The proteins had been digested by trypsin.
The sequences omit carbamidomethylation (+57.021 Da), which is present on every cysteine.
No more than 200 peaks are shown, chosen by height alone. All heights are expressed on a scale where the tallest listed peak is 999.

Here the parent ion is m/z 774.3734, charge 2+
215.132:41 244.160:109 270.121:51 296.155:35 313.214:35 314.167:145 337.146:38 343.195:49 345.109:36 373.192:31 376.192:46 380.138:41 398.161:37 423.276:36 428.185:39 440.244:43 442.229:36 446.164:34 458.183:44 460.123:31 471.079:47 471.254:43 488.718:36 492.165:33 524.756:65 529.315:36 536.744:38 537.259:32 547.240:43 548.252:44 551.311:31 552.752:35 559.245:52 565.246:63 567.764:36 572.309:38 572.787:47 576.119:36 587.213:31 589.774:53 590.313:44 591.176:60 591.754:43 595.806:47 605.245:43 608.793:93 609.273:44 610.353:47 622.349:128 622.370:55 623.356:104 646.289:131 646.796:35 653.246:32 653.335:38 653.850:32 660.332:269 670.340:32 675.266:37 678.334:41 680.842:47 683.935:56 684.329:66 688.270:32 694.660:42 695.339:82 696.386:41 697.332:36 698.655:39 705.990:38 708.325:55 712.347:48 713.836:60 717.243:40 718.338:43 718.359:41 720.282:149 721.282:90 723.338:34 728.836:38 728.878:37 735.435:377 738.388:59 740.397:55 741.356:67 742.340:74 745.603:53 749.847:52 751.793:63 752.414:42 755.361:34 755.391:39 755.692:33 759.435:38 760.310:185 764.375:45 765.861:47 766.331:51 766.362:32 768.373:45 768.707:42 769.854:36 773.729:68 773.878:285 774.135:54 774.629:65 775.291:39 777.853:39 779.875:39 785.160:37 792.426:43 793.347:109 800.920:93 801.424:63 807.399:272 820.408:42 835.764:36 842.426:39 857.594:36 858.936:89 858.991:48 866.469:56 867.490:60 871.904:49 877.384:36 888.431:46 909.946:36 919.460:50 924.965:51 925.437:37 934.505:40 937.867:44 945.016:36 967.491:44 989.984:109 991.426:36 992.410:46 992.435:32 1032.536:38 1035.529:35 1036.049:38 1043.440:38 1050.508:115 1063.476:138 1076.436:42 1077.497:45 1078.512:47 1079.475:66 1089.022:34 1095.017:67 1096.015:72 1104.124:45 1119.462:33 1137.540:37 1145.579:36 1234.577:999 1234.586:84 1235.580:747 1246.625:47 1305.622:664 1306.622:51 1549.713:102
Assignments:
y(6)	660.33
y(7)	807.40
y(9)	1050.51
y(10)	1137.54
y(11)	1234.59
y(12)	1305.62
b(3)	314.17
b(7)	741.36
b(8)	888.43
y(11)-H2O^2+	608.79
b(3)-H2O	296.16
b(6)-H2O	537.26
b(7)-H2O	723.34
parent-NH3^2+	765.86
parent-NH3^2+ iso1	766.36
y(12) iso1	1306.62
Proposed peptide: EIAPSGWFGPFDPK
Certainty: very likely
Chemical formula: C75H102N16O20
Theoretical neutral mass: 1546.7456 Da
Matched intensity: 17%